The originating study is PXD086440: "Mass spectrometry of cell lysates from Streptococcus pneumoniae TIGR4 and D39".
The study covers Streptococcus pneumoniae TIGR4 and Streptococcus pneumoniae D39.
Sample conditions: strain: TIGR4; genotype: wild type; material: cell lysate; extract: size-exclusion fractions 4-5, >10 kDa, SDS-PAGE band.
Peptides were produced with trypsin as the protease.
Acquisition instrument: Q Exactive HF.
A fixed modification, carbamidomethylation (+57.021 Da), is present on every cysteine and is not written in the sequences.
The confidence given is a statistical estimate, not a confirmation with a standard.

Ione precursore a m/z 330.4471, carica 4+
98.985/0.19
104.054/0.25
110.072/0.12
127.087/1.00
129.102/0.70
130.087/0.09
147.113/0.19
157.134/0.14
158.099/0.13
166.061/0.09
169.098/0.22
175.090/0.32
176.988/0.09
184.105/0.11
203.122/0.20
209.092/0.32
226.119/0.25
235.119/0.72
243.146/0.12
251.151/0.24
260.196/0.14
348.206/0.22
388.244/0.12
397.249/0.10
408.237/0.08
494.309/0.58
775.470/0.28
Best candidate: AMVNKPALPHLK [90%]
Mods: none; Formula: C60H103N17O14S; Monoisotopic mass: 1317.7591 Da; Precursor mass error: +0.1 ppm; Share of listed intensity explained: 42%; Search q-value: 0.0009; Protein match: Elongation factor Ts (tsf, Q04HW4); Protein's organism: Streptococcus pneumoniae; Precursor neutral mass: 1317.759 Da
Peak annotations:
98.985/0.19 ?
104.054/0.25 Imm-M
110.072/0.12 Imm-H
127.087/1.00 ?
129.102/0.70 y1-H2O
130.087/0.09 y1-NH3
147.113/0.19 y1
157.134/0.14 ?
158.099/0.13 ?
166.061/0.09 ?
169.098/0.22 ?
175.090/0.32 a2
176.988/0.09 ?
184.105/0.11 ?
203.122/0.20 ?
209.092/0.32 ?
226.119/0.25 ?
235.119/0.72 ?
243.146/0.12 ?
251.151/0.24 ?
260.196/0.14 y2
348.206/0.22 ?
388.244/0.12 y7++
397.249/0.10 y3
408.237/0.08 ?
494.309/0.58 y4
775.470/0.28 y7